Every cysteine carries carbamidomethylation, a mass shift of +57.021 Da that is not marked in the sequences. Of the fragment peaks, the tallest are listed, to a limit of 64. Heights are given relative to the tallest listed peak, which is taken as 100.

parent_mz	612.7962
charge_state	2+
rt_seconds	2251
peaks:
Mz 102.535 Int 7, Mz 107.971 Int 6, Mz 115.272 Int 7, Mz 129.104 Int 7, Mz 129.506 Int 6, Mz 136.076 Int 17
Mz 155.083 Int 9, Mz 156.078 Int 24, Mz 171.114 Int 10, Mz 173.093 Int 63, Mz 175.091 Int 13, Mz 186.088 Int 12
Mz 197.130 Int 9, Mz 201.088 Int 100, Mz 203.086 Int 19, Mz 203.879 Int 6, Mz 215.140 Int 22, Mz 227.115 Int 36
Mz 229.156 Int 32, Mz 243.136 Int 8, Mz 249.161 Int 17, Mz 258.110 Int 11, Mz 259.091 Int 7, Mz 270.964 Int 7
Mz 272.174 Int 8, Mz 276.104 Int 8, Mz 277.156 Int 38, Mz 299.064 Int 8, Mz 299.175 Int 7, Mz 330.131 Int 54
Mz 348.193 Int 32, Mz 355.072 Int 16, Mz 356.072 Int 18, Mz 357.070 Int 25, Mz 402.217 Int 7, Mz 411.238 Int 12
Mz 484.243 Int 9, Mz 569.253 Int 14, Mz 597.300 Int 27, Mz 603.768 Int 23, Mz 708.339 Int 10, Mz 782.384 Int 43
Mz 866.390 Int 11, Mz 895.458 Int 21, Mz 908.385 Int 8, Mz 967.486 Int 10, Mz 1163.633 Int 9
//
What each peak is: 201.088 is b2, 173.093 is a2, 330.131 is b3, 782.384 is y8, 227.115 is y2, 597.300 is y6, 156.078 is y1, 215.140 is EL-CO internal, 895.458 is y9, 411.238 is y4, 186.088 is GQ internal, 258.110 is GEA internal, 171.114 is LG internal, 708.339 is y7-NH3, 243.136 is EL internal, 299.175 is LGQ internal
Candidate peptides:
1) AEELGQGEAIAH (0.99)
Molecular formula: C51H81N15O20 | Calculated mass: 1223.5782 Da | Mass error: -0.3 ppm | Share of listed intensity explained: 53% | Specificity: one end was not made by the enzyme | Order not fixed by the main ion series: A1-E2, G5-Q6, G7-E8, A9-I10

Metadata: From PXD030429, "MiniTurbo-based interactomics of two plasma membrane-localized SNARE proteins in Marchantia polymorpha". Derived from Marchantia polymorpha. The sample was digested using trypsin. The instrument was Q Exactive, and the fragmentation method was HCD.